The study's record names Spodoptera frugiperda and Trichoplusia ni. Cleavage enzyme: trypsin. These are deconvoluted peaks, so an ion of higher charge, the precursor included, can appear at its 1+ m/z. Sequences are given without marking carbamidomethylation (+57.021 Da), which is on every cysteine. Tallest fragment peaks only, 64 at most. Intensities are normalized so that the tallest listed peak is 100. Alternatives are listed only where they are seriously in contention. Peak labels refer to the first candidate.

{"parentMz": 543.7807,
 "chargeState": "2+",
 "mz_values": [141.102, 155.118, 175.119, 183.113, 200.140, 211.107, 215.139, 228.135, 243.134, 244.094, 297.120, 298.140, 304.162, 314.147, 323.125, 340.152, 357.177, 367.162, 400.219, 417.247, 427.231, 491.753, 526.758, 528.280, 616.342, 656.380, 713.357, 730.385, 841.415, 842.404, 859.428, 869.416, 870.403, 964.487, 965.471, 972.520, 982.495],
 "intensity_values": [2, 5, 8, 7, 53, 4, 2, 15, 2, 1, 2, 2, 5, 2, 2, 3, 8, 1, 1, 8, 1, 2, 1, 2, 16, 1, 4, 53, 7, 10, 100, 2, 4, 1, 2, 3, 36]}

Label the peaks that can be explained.
| m/z | ion |
|---|---|
| 175.119 | y1 |
| 304.162 | y2 |
| 417.247 | y3 |
| 616.342 | y5 |
| 730.385 | y6 |
| 859.428 | y7 |
| 972.520 | y8 |
| 228.135 | b2 |
| 357.177 | b3 |
| 400.219 | y3-17 |
| 528.280 | y4-17 |
| 713.357 | y6-17 |
| 841.415 | y7-18 |
| 842.404 | y7-17 |
| 211.107 | b2-17 |
| 340.152 | b3-17 |
| 200.140 | a2 |
| 215.139 | int. LE-28 |
| 243.134 | int. LE |
| 244.094 | int. EN |
| 314.147 | int. NAQ |
| 427.231 | int. NAQI |

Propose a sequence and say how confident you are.
NLENAQIER
Certainty: very high, 99%
Alternatives: -

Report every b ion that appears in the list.
b2 and b3.